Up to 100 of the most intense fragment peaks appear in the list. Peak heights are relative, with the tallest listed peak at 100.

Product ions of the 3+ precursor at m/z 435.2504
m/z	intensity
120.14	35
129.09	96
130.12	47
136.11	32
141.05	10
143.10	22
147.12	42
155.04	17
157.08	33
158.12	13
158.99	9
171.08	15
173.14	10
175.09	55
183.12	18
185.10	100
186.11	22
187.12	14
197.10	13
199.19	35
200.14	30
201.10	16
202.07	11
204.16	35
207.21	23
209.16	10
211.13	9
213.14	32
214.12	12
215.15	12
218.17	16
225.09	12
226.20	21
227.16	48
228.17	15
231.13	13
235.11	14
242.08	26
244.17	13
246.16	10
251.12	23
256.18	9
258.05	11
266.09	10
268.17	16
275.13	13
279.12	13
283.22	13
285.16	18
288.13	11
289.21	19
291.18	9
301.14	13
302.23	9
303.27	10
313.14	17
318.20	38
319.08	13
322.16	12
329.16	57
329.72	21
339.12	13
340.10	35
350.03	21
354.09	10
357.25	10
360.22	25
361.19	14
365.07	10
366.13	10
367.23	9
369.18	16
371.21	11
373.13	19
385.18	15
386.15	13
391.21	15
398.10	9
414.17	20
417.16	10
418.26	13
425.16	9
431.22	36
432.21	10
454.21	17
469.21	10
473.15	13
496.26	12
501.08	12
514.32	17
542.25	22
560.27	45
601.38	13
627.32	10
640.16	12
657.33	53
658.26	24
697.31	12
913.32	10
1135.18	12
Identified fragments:
147.12,y1 +K
218.17,y2 +A
289.21,y3 +A
360.22,y4 +A
601.38,y6 +QL
301.14,y6++
496.26,y9++ +FDK
560.27,y10++ +Q
185.10,b2 +IA
313.14,b3 +Q
129.09,y1-H2O
157.08,a2
285.16,a3
473.15,y5 or b8++
120.14,imm F
Peptide candidates:
* IAQFDKQLAAAK - high, 99%
Mods: none
Molecular formula: C59H98N16O17
Calculated monoisotopic mass: 1302.7296 Da
Share of listed intensity explained: 25%
Cleavages seen: 7 of 11
Taxon: Escherichia coli

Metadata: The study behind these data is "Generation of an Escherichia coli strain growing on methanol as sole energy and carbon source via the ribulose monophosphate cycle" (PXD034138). Sample species: Escherichia coli. Sample details: material: cells. The enzyme used for digestion was trypsin. The experiment used Orbitrap Fusion Lumos as its mass spectrometer. Fragments were measured at unit resolution, so match them within 0.5 m/z.